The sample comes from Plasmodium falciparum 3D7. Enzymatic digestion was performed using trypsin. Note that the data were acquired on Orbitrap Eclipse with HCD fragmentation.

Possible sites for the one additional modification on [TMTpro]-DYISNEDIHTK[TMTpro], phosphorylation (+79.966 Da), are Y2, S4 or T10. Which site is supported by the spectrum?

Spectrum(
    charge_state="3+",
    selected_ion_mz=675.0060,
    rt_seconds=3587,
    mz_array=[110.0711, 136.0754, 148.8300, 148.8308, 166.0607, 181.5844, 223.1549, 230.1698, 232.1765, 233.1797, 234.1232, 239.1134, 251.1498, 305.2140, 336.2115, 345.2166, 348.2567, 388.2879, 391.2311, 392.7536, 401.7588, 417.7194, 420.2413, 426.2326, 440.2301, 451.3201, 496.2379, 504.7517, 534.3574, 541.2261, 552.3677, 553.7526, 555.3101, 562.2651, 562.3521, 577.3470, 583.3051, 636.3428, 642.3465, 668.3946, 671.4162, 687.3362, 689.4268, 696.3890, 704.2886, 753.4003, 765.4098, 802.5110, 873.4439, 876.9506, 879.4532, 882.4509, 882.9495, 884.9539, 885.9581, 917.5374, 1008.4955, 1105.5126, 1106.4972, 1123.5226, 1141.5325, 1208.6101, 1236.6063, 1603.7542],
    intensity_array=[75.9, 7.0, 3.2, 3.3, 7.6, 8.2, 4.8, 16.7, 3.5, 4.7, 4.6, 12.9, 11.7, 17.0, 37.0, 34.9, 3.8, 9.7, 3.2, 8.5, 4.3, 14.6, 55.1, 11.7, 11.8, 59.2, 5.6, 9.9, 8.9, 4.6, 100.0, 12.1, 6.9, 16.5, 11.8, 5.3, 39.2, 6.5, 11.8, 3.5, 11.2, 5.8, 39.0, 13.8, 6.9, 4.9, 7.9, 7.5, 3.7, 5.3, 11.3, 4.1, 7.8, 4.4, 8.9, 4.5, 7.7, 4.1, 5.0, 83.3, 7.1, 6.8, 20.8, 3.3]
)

S4 accounts for b2 at 583.3051 and b3 at 696.3890, which Y2 cannot do. Fits S4, not T10: y3^2 at 345.2166, y2 at 552.3677 and y3 at 689.4268. The modification is placed on S4, which gives [TMTpro]-DYIS[Phospho]NEDIHTK[TMTpro].

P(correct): 99%
Peak annotations: 110.0711 (immonium H), 136.0754 (immonium Y), 223.1549 (internal-IH-28), 239.1134 (internal-HT), 251.1498 (internal-IH), 305.2140 (intact tag), 336.2115 (y3-18^2), 345.2166 (y3^2), 392.7536 (y4-18^2), 401.7588 (y4^2), 420.2413 (b1), 451.3201 (y1), 534.3574 (y2-18), 552.3677 (y2), 555.3101 (a2), 583.3051 (b2), 642.3465 (precursor-98^3), 668.3946 (a3), 671.4162 (y3-18), 687.3362 (b9-98^2), 689.4268 (y3), 696.3890 (b3), 753.4003 (y10-98^2), 765.4098 (b4-98), 802.5110 (y4), 879.4532 (b5-98), 917.5374 (y5), 1008.4955 (b6-98), 1123.5226 (b7-98), 1236.6063 (b8-98)